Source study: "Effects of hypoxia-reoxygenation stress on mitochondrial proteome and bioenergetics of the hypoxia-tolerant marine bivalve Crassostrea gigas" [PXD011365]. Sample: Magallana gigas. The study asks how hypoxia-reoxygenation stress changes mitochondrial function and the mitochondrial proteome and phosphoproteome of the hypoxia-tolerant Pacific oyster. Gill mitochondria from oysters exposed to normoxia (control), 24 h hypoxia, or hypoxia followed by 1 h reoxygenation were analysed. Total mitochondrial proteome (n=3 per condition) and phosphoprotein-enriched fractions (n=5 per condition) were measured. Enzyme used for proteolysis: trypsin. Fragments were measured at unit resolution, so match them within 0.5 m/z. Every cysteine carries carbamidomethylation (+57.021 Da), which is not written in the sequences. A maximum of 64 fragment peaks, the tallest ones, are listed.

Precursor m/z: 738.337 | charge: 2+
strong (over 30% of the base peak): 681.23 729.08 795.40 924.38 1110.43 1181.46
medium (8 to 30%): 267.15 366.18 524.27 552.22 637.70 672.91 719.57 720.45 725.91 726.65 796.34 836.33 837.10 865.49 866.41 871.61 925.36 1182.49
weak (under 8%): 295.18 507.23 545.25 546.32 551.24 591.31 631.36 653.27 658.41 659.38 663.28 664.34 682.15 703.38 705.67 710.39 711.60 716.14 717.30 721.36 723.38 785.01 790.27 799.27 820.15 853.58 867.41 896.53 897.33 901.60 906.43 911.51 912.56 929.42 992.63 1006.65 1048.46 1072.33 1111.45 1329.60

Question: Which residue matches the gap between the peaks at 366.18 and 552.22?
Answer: Gap 186.04: tryptophan (W), residue mass 186.08.

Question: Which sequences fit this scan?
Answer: MYAWEPFFQEK
Confidence: high, 99%
Close rivals: nothing close

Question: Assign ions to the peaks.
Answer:
- a2, 267.15
- b2, 295.18
- b3, 366.18
- a4, 524.27
- y4, 551.24
- b4, 552.22
- y9++, 591.31
- a5, 653.27
- b5-H2O, 663.28
- y10++, 672.91
- b5, 681.23
- b5 iso1, 682.15
- parent-H2O++, 729.08
- y6, 795.40
- y6 iso1, 796.34
- a7, 897.33
- y7-H2O, 906.43
- y7, 924.38
- b8, 1072.33
- y8, 1110.43
- y8 iso1, 1111.45
- y9, 1181.46
- b10, 1329.60

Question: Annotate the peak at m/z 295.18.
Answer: The annotation at m/z 295.18 is b2, which stands for the first 2 residues (MY), charge 1+.

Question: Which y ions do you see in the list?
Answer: y4, y6, y7, y8, y9 and y10.

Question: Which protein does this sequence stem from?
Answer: ABC-type glutathione-S-conjugate transporter (A0A8W8KKZ6), residues 544 to 554; the same sequence is also encoded elsewhere (other genes: 2).

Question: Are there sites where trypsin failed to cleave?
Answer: Zero missed sites.